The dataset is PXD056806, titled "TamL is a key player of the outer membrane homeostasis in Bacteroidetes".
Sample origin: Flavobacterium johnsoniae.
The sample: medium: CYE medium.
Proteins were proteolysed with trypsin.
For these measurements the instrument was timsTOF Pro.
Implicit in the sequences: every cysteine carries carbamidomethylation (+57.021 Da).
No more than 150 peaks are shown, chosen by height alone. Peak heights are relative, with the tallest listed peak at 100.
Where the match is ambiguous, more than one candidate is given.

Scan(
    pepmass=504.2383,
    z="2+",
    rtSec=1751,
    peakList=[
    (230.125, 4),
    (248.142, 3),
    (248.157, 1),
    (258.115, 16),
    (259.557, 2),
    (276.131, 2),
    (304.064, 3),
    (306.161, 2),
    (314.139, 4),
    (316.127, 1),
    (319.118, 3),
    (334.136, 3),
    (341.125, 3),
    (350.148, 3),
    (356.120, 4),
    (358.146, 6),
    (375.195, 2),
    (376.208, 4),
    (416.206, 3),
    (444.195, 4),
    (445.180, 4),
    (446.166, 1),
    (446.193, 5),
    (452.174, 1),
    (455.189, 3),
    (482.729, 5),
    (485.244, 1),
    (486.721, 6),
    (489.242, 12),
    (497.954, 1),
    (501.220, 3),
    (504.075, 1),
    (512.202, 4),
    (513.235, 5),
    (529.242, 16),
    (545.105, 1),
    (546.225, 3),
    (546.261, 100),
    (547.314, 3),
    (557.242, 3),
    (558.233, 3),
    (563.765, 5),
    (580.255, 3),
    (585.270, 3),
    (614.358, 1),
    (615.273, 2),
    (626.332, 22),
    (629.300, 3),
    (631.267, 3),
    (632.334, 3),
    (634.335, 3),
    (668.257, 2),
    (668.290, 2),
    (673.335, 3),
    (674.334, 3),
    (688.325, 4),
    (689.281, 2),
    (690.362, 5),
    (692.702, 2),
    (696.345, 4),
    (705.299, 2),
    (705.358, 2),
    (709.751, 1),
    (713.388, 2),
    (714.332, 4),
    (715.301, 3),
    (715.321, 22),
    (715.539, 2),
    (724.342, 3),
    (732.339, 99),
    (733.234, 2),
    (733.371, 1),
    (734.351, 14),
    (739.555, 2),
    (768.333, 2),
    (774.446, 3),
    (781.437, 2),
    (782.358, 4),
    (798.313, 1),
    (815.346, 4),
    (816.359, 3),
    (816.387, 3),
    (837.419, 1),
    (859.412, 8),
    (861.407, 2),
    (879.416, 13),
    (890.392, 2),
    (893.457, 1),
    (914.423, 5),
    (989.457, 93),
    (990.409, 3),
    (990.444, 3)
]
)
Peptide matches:
1. QFWGNAER	0.99
Share of listed intensity explained: 45%
Backbone bonds with an ion: 5 of 7
Specificity: one end was not made by the enzyme
Residues the ladder does not order: A6-R8
Peak assignments:
546.261: y5
732.339: y6
715.321: y6-NH3
529.242: y5-NH3
879.416: y7
489.242: y4
815.346: b7-H2O
444.195: b3-H2O
714.332: y6-H2O
445.180: b3-NH3
501.220: b4-H2O
248.142: a2
861.407: y7-H2O
276.131: b2
375.195: y3
615.273: b5-H2O